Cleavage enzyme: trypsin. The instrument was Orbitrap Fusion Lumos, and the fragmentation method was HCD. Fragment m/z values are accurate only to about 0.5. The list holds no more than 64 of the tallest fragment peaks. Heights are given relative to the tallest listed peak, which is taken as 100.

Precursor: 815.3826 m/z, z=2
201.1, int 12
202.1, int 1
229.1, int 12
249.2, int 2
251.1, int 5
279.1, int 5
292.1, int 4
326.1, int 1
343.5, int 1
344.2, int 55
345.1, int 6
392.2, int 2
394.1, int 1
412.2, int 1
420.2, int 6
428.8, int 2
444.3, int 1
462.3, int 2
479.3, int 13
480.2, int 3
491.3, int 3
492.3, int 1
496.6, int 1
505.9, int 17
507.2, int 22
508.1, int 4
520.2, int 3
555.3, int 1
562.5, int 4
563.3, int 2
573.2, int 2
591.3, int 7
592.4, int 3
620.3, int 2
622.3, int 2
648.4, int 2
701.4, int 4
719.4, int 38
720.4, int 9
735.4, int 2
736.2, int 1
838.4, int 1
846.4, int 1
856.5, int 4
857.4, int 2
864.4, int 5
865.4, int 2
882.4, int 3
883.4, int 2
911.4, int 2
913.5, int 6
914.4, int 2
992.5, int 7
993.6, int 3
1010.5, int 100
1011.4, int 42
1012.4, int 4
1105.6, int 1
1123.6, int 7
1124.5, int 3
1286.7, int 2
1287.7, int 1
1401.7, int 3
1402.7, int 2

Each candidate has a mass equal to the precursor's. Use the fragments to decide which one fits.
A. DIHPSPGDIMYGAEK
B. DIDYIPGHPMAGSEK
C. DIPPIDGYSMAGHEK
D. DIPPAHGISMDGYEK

B. b and y ions matched in the spectrum: 4 for A, 19 for B, 4 for C and 7 for D.

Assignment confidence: firm
Identified fragments:
201.1 a2
229.1 b2
326.1 b3-H2O
344.2 b3
420.2 y4
428.8 y8++
479.3 a4
491.3 y5
492.3 y5 13C
505.9 y10++
507.2 b4
508.1 b4 13C
562.5 y11++
620.3 b5
622.3 y6
719.4 y7
720.4 y7 13C
838.4 y8-H2O
856.5 y8
857.4 y8 13C
911.4 b8
913.5 y9
914.4 y9 13C
992.5 y10-H2O
993.6 y10-H2O 13C
1010.5 y10
1011.4 y10 13C
1105.6 y11-H2O
1123.6 y11
1124.5 y11 13C
1286.7 y12
1287.7 y12 13C
1401.7 y13
1402.7 y13 13C